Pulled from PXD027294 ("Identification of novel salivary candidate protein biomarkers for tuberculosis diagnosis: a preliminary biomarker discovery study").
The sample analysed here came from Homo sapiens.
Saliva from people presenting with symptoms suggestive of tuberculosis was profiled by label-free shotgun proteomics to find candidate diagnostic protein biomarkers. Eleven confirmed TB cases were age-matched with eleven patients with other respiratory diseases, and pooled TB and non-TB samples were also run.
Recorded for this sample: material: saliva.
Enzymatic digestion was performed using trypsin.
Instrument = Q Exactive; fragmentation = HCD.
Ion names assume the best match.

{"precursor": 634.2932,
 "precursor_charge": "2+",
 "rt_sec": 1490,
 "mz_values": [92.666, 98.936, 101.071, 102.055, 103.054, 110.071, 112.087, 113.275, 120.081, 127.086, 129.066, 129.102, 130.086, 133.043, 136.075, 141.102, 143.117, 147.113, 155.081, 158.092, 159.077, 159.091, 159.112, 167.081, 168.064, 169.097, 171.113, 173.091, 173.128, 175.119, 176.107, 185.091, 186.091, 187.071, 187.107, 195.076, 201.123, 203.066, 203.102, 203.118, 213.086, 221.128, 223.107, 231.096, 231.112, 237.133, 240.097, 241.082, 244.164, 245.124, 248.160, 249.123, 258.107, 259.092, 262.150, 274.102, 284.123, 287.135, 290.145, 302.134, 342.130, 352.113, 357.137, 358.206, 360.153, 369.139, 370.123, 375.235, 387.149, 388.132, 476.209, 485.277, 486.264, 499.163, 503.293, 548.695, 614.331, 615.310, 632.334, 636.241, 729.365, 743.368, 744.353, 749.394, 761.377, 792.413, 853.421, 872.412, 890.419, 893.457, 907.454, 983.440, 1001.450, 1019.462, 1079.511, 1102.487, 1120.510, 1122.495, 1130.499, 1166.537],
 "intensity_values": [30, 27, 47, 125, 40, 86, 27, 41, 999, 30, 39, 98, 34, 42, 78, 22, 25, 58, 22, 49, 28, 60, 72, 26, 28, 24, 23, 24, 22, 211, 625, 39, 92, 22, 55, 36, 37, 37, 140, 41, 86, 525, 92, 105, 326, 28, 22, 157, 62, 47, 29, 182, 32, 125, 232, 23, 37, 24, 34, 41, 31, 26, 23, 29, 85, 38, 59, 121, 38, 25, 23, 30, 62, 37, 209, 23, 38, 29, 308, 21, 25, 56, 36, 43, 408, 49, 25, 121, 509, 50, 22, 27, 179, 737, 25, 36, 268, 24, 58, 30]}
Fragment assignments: 120.08 (imm. F), 1019.46 (y8), 221.13 (a2), 890.42 (y7), 761.38 (y6), 231.11 (b2-H2O), 632.33 (y5), 1120.51 (y9), 262.15 (y2), 175.12 (y1), 503.29 (y4), 249.12 (b2), 1001.45 (y8-H2O), 241.08 (internal EE-H2O), 203.10 (internal TE-CO), 259.09 (internal EE), 102.06 (imm. E), 872.41 (y7-H2O), 375.24 (y3), 231.10 (internal TE), 213.09 (internal TE-H2O), 360.15 (b3-H2O), 486.26 (y4-NH3), 370.12 (internal EEE-H2O), 743.37 (y6-H2O), 158.09 (y1-NH3), 101.07 (imm. Q), 245.12 (y2-NH3), 369.14 (internal EEQ-H2O), 387.15 (internal EEQ), 201.12 (internal LS), 744.35 (y6-NH3), 258.11 (internal EQ), 485.28 (y4-H2O), 615.31 (y5-NH3), 358.21 (y3-NH3), 112.09 (imm. R-NH3), 388.13 (internal EEE), 173.13 (internal LS-CO), 240.10 (internal EQ-H2O)
Interpretation: FTEEEEQLSR
Certainty: 0.99
Monoisotopic mass: 1266.5728 Da; Precursor error: -0.8 ppm; Explained intensity: 70%; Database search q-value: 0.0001; Protein match: Cocaine esterase (CES2, O00748); Species: Homo sapiens